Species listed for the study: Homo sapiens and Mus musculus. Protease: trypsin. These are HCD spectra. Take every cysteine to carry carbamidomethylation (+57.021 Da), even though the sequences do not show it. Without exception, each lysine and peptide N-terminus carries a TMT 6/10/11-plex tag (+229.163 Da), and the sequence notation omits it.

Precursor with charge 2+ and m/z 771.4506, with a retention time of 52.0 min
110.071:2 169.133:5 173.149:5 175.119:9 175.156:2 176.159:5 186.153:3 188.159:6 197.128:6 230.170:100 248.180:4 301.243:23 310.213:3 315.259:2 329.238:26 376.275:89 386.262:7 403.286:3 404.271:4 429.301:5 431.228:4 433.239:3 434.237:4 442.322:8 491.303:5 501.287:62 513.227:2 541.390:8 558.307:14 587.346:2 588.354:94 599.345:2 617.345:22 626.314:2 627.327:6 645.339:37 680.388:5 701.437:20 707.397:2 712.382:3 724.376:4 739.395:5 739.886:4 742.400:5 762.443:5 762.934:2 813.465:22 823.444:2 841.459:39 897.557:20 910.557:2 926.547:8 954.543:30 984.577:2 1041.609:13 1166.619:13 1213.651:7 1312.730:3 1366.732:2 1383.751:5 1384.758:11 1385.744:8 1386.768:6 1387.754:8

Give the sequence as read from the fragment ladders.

The precursor m/z of 771.4506 at charge 2+ translates to a neutral mass of 1540.887 Da.

y ladder, starting at 19.018 for water plus a proton, read from the C-terminus:
y1 376.275: +357.257 = K(+229.16)
y2 491.303: +115.028 = D
y3 588.354: +97.051 = P
y4 701.437: +113.083 = L/I
y6 897.557: +196.120 = a gap that may be P + V (this step gives no order)
y8 1041.609: +144.052 = a gap that may be G + S (this step gives no order)
y10 1213.651: +172.042 = a gap that may be D + G (this step gives no order)
Subtract the last y ion from the whole peptide (MH+): 328.24 = V with the terminal +229.16

b series | from N-terminus | start H+ (1.007):
b1 329.238: +328.231 = V with the terminal +229.16
b2 386.262: +57.024 = G
b3 501.287: +115.025 = D
b4 558.307: +57.020 = G
b5 645.339: +87.032 = S
b7 841.459: +196.120 = a gap that may be P + V (this step gives no order)
b8 954.543: +113.084 = L/I
b10 1166.619: +212.076 = a gap that may be D + P (this step gives no order)
Whole peptide (MH+, less water) minus the last b ion: 357.26 = K(+229.16)

Reading, N- to C-terminus: VGDGS[196.120 Da]LPDK (unresolved stretches are given as masses). Leu and Ile weigh the same, so both are written L.

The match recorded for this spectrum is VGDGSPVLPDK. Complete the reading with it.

196.120: PV, 196.121 by calculation
Total: 1540.887 Da calculated, 1540.887 Da from the precursor.

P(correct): 99%
Peaks accounted for: 169.133 -> int PV-CO; 197.128 -> int PV; 230.170 -> tag ion; 301.243 -> a1; 310.213 -> int PVL; 329.238 -> b1; 376.275 -> y1; 386.262 -> b2; 491.303 -> y2; 501.287 -> b3; 558.307 -> b4; 588.354 -> y3; 617.345 -> a5; 627.327 -> b5-H2O; 645.339 -> b5; 701.437 -> y4; 724.376 -> b6-H2O; 762.443 -> precursor-H2O^2; 762.934 -> precursor-NH3^2; 813.465 -> a7; 823.444 -> b7-H2O; 841.459 -> b7; 897.557 -> y6; 926.547 -> a8; 954.543 -> b8; 1041.609 -> y8; 1166.619 -> b10; 1213.651 -> y10